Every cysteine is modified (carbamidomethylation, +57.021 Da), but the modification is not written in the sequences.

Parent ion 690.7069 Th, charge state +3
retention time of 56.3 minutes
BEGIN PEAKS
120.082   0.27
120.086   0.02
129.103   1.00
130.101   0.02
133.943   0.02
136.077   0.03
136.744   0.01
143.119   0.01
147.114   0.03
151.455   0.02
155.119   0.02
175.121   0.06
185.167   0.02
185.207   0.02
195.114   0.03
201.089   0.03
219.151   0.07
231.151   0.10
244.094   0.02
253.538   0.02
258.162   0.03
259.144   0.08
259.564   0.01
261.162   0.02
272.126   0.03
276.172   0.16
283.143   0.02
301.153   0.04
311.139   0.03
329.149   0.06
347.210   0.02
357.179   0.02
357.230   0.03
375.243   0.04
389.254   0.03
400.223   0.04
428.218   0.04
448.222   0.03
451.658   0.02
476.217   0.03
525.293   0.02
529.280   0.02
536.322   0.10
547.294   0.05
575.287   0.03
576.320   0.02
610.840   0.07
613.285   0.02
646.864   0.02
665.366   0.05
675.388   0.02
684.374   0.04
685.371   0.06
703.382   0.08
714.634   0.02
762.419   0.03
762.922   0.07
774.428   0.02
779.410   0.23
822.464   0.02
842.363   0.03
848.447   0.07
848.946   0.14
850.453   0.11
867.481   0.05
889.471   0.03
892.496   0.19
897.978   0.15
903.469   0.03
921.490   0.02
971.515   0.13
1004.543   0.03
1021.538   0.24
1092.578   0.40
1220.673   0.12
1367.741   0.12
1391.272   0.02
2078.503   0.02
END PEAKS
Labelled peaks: y1 (175.121); y3 (389.254); y4 (536.322); y5 (665.366); y6 (779.410); y7 (892.496); y8 (1021.538); y9 (1092.578); y10 (1220.673); y10++ (610.840); y11 (1367.741); y11++ (684.374); y13++ (762.419); y15++ (848.447); y17++ (971.515); b2 (276.172); b3 (375.243); b5 (547.294); b7 (703.382); b8 (850.453); b10++ (525.293); b16++ (897.978); b2-H2O (258.162); b2-NH3 (259.144); b3-H2O (357.230); b5-H2O (529.280); b7-H2O (685.371); b16-NH3++ (889.471); a7 (675.388); internal AE (201.089); internal NE (244.094); internal FL (261.162); internal VGD (272.126); internal VGDG (329.149); internal FKA (347.210); internal ELN (357.179); internal AELN (428.218); imm. F (120.082); y15++ M+1 (848.946)
Proposed peptides:
* KFVGDGVFKAELNEFLTR, confident, 99%
Monoisotopic mass: 2069.0946 Da | Matched intensity: 62% | Bonds covered: 15 of 17 | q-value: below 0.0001 | Measured neutral mass: 2069.099 Da | Order taken from the database: G4-D5, G6-V7

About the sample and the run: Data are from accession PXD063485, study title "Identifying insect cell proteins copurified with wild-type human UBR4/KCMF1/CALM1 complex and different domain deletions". Biological source: Trichoplusia ni. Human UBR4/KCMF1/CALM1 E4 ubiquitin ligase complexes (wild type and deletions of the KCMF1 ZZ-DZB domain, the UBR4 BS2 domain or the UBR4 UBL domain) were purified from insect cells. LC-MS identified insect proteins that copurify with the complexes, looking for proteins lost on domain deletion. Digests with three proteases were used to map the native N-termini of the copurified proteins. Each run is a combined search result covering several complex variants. Conditions of this sample: strain: High Five cells; material: purified recombinant human UBR4/KCMF1/CALM1 complex with copurified insect proteins; extract: HisTrap affinity and size-exclusion purification. The proteins were cleaved with trypsin. Precursors were fragmented using HCD; instrument: Orbitrap Exploris 480.